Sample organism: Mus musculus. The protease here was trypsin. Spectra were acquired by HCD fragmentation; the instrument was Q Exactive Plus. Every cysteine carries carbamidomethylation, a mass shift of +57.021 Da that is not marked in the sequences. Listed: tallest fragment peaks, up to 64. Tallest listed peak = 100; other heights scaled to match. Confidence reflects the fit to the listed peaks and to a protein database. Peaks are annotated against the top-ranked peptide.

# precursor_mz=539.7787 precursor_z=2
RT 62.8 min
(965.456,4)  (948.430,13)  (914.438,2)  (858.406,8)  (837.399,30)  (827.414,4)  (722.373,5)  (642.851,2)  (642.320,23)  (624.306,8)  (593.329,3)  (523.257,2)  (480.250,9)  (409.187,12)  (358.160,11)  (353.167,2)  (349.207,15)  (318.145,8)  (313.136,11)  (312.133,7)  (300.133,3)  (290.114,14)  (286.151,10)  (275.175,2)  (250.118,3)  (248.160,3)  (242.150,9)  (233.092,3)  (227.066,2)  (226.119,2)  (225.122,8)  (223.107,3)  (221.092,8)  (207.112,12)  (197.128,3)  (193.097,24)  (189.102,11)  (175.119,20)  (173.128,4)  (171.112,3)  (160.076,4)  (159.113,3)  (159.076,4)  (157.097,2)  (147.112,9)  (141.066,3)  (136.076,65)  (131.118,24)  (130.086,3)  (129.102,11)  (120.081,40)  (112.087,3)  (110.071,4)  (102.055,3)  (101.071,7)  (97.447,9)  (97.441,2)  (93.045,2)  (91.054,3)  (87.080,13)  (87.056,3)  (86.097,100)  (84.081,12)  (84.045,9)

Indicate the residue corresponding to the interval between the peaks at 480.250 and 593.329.
Subtraction gives 113.079, which matches the residue mass of leucine or isoleucine (L/I) (113.084).

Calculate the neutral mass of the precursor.
Take the m/z, subtract 1.00728, multiply what remains by 2, and you get 1077.543 Da.

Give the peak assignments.
147.11 [y1]; 248.16 [y2]; 349.21 [y3]; 480.25 [y4]; 593.33 [y5]; 722.37 [y6]; 837.40 [y7]; 965.46 [y8]; 242.15 [b2]; 129.10 [y1-H2O]; 130.09 [y1-NH3]; 948.43 [y8-NH3]; 225.12 [b2-NH3]; 358.16 [int. DEL]; 84.05 [Imm-E-H2O]; 84.08 [Imm-K-NH3]; 86.10 [Imm-L/I]; 101.07 [Imm-Q]; 102.06 [Imm-E]

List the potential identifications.
1) LQDELMTTK - confident, 99%